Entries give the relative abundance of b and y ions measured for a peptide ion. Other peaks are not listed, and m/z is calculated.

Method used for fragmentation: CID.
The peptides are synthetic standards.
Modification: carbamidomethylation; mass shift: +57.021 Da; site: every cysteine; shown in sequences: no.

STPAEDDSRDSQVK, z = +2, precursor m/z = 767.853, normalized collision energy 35
246.1812:20 <y2>; 461.2718:130 <y4>; 467.7331:20 <y8²⁺>; 525.2465:10 <y9²⁺>; 537.7203:10 <b10²⁺>; 576.2988:20 <y5>
589.7678:20 <y10²⁺>; 673.8127:1000 <y12²⁺>; 694.7999:20 <b13²⁺>; 716.2733:40 <b7>; 724.3366:30 <y13²⁺>; 732.3999:20 <y6>
819.4319:160 <y7>; 934.4589:140 <y8>; 959.4065:20 <b9>; 1049.4858:60 <y9>; 1074.4335:160 <b10>; 1161.4655:10 <b11>
1178.5284:20 <y10>; 1249.5656:10 <y11>; 1289.5240:40 <b12>; 1346.6183:40 <y12>; 1388.5924:70 <b13>

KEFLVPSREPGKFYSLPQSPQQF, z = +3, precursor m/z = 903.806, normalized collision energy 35
258.1448:20 <b2>; 294.1448:20 <y2>; 357.7129:30 <b6²⁺>; 405.2133:30 <b3>; 518.2973:40 <b4>; 519.2562:170 <y4>
543.8007:30 <b9²⁺>; 606.2882:100 <y5>; 617.3657:270 <b5>; 684.8853:40 <b12²⁺>; 758.4196:20 <b13²⁺>; 801.4505:20 <b7>
812.4119:130 <y14²⁺>; 831.3995:560 <y7>; 839.9512:170 <b14²⁺>; 876.9332:10 <y15²⁺>; 883.4672:70 <b15²⁺>; 940.0093:790 <b16²⁺>
944.4836:40 <y8>; 957.5516:10 <b8>; 988.5356:30 <b17²⁺>; 998.4998:10 <y17²⁺>; 1031.5156:40 <y9>; 1047.0261:1000 <y18²⁺>
1052.5649:350 <b18²⁺>; 1086.5942:130 <b9>; 1096.5604:730 <y19²⁺>; 1144.6073:70 <b20²⁺>; 1153.1024:190 <y20²⁺>; 1194.5790:30 <y10>
1208.6366:370 <b21²⁺>; 1226.6366:420 <y21²⁺>; 1240.6685:10 <b11>; 1272.6659:40 <b22²⁺>; 1291.1580:550 <y22²⁺>; 1341.6473:20 <y11>
1623.8165:30 <y14>

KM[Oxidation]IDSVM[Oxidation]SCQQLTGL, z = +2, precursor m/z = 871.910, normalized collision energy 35
276.1376:20 <b2>; 290.1711:70 <y3>; 389.2217:90 <b3>; 403.2551:90 <y4>; 462.7119:20 <b8²⁺>; 504.2487:230 <b4>
531.3137:100 <y5>; 542.7272:10 <b9²⁺>; 591.2807:70 <b5>; 606.7565:40 <b10²⁺>; 659.3723:110 <y6>; 670.7858:180 <b11²⁺>
690.3491:500 <b6>; 727.3278:590 <b12²⁺>; 777.8517:1000 <b13²⁺>; 806.3624:610 <b14²⁺>; 819.4029:150 <y7>; 837.3845:550 <b7>
906.4349:260 <y8>; 924.4165:140 <b8>; 1053.4703:350 <y9>; 1084.4471:220 <b9>; 1152.5387:80 <y10>; 1212.5057:270 <b10>
1239.5708:120 <y11>; 1340.5643:290 <b11>; 1354.5978:110 <y12>; 1453.6484:300 <b12>; 1467.6818:40 <y13>

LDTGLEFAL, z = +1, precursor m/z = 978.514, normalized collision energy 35
479.2500:20 <y4>; 500.2715:20 <b5>; 629.3141:190 <b6>; 750.4033:80 <y7>; 776.3825:470 <b7>; 847.4196:1000 <b8>
865.4302:10 <y8>

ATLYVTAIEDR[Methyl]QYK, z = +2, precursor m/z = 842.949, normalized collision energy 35
286.1761:30 <b3>; 310.1761:60 <y2>; 438.2347:30 <y3>; 449.2395:110 <b4>; 483.2562:10 <y7²⁺>; 518.7747:20 <y8²⁺>
548.3079:70 <b5>; 569.2986:150 <y9²⁺>; 608.3515:1000 <y4>; 618.8328:210 <y10²⁺>; 624.3351:20 <b11²⁺>; 649.3555:80 <b6>
688.3644:60 <b12²⁺>; 700.3644:460 <y11²⁺>; 720.3926:180 <b7>; 723.3784:300 <y5>; 756.9065:410 <y12²⁺>; 769.8961:50 <b13²⁺>
807.4303:140 <y13²⁺>; 852.4210:270 <y6>; 962.5193:80 <b9>; 965.5051:530 <y7>; 1036.5422:510 <y8>; 1077.5463:170 <b10>
1137.5898:920 <y9>; 1236.6583:310 <y10>; 1247.6631:100 <b11>; 1375.7216:180 <b12>; 1399.7216:100 <y11>; 1512.8057:20 <y12>
1538.7849:140 <b13>

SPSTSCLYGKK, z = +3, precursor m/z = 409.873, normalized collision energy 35
147.1128:10 <y1>; 185.0921:170 <b2>; 248.1499:30 <y4²⁺>; 304.6920:10 <y5²⁺>; 332.2292:60 <y3>; 384.7073:50 <y6²⁺>
428.2233:60 <y7²⁺>; 478.7471:120 <y8²⁺>; 495.2926:150 <y4>; 522.2631:1000 <y9²⁺>; 541.2527:20 <b10²⁺>; 570.7896:210 <y10²⁺>
608.3766:20 <y5>; 620.2344:40 <b6>; 733.3185:20 <b7>

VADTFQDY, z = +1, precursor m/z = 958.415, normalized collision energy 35
286.1397:20 <b3>; 387.1874:70 <b4>; 425.1667:170 <y3>; 534.2559:310 <b5>; 572.2351:170 <y4>; 662.3144:470 <b6>
673.2828:90 <y5>; 777.3414:1000 <b7>; 788.3098:100 <y6>; 859.3469:20 <y7>

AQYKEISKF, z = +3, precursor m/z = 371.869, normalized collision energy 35
166.0863:50 <y1>; 200.1030:120 <b2>; 246.1343:10 <b4²⁺>; 247.6523:20 <y4²⁺>; 294.1812:20 <y2>; 310.6556:40 <b5²⁺>
363.1663:30 <b3>; 381.2133:80 <y3>; 457.7527:1000 <y7²⁺>; 474.7611:10 <b8²⁺>; 494.2973:40 <y4>; 521.7820:50 <y8²⁺>
620.3038:20 <b5>; 623.3399:20 <y5>

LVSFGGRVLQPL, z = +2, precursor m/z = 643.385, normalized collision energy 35
213.1598:20 <b2>; 229.1547:340 <y2>; 300.1918:10 <b3>; 357.2133:40 <y3>; 470.2973:10 <y4>; 504.2816:10 <b5>
529.3113:60 <b10²⁺>; 537.3087:70 <y10²⁺>; 569.3657:20 <y5>; 577.8376:100 <b11²⁺>; 586.8430:20 <y11²⁺>; 717.4042:30 <b7>
782.4883:30 <y7>; 816.4727:30 <b8>; 839.5098:160 <y8>; 929.5567:180 <b9>; 986.5782:30 <y9>; 1057.6152:1000 <b10>
1073.6102:90 <y10>

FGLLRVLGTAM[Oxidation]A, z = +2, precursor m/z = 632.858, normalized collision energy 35
237.0903:130 <y2>; 308.1275:110 <y3>; 318.1812:40 <b3>; 409.1751:70 <y4>; 417.7287:10 <y8²⁺>; 428.7738:10 <b8²⁺>
431.2653:30 <b4>; 466.1966:260 <y5>; 474.2708:20 <y9²⁺>; 514.8162:60 <b10²⁺>; 530.8128:40 <y10²⁺>; 559.3235:60 <y11²⁺>
579.2807:370 <y6>; 587.3664:100 <b5>; 588.3339:400 <b11²⁺>; 678.3491:60 <y7>; 686.4348:170 <b6>; 799.5189:1000 <b7>
834.4502:100 <y8>; 856.5403:190 <b8>; 947.5342:50 <y9>; 957.5880:280 <b9>; 1028.6251:330 <b10>

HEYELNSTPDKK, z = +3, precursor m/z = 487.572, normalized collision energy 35
147.1128:70 <y1>; 215.5897:30 <b3²⁺>; 244.1474:170 <y4²⁺>; 267.1088:140 <b2>; 275.2078:1000 <y2>; 280.1110:20 <b4²⁺>
294.6712:80 <y5²⁺>; 336.6530:130 <b5²⁺>; 338.1872:100 <y6²⁺>; 390.2347:90 <y3>; 393.6745:120 <b6²⁺>; 395.2087:200 <y7²⁺>
430.1721:140 <b3>; 437.1905:310 <b7²⁺>; 451.7507:260 <y8²⁺>; 487.2875:30 <y4>; 516.2720:50 <y9²⁺>; 536.2407:30 <b9²⁺>
559.2147:950 <b4>; 588.3351:320 <y5>; 593.7542:80 <b10²⁺>; 597.8037:270 <y10²⁺>; 657.8017:110 <b11²⁺>; 662.3250:290 <y11²⁺>
672.2988:750 <b5>; 675.3672:470 <y6>; 786.3417:370 <b6>; 789.4101:170 <y7>; 873.3737:100 <b7>; 902.4942:20 <y8>
974.4214:240 <b8>; 1186.5011:10 <b10>

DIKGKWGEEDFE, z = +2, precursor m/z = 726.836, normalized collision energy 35
229.1183:20 <b2>; 295.1288:170 <y2>; 357.2133:30 <b3>; 410.1558:20 <y3>; 414.2347:50 <b4>; 457.7402:20 <b8²⁺>
522.2615:120 <b9²⁺>; 539.1984:150 <y4>; 542.3297:110 <b5>; 548.7327:20 <y9²⁺>; 579.7749:390 <b10²⁺>; 612.7802:1000 <y10²⁺>
653.3091:330 <b11²⁺>; 668.2410:70 <y5>; 669.3223:960 <y11²⁺>; 785.4304:40 <b7>; 911.3417:220 <y7>; 914.4730:160 <b8>
1039.4368:60 <y8>; 1043.5156:180 <b9>; 1096.4581:670 <y9>; 1158.5426:220 <b10>; 1224.5531:120 <y10>; 1305.6110:20 <b11>